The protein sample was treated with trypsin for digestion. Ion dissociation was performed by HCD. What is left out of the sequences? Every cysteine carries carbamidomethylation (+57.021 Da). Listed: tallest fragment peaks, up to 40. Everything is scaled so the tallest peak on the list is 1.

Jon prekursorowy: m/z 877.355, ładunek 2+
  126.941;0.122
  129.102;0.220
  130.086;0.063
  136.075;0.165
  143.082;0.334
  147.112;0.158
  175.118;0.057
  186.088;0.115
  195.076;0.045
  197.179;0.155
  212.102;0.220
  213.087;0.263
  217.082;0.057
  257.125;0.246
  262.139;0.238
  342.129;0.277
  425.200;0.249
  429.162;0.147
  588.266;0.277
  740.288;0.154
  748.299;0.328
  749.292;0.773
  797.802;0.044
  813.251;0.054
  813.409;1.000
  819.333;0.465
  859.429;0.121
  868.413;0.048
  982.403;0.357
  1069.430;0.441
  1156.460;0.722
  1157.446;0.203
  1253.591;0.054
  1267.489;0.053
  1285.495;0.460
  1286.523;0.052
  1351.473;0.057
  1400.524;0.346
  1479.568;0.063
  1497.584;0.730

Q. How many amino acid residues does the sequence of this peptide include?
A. The peptide has 15 residues.

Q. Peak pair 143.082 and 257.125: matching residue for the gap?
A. The residue matching the gap of 114.043 is asparagine (N), residue mass 114.043.

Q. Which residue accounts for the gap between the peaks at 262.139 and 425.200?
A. The interval measures 163.061 and matches tyrosine (Y), residue mass 163.063.

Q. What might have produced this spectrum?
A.
* AANPDESSYACYYDK - confident

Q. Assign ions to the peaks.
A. 749.292: y12^2+, 1497.584: y12, 1156.460: y9, 819.333: y6, 1285.495: y10, 1069.430: y8, 982.403: y7, 1400.524: y11, 143.082: b2, 748.299: y5, 588.266: y4, 342.129: int. PDE, 213.087: int. PD, 425.200: y3, 257.125: b3, 262.139: y2, 212.102: int. NP, 129.102: y1-H2O, 136.075: immonium Y, 147.112: y1, 740.288: y12-H2O^2+, 429.162: int. PDES, 186.088: int. AN, 1479.568: y12-H2O, 130.086: y1-NH3, 217.082: int. ES, 1267.489: y10-H2O, 797.802: y13-NH3^2+

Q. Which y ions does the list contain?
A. y1, y2, y3, y4, y5, y6, y7, y8, y9, y10, y11 and y12.

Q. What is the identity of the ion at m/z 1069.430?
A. That's y8 at m/z 1069.430, in other words the last 8 residues (SYACYYDK), charge 1+.

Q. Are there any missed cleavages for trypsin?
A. The peptide contains none.

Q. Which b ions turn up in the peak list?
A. b2 and b3.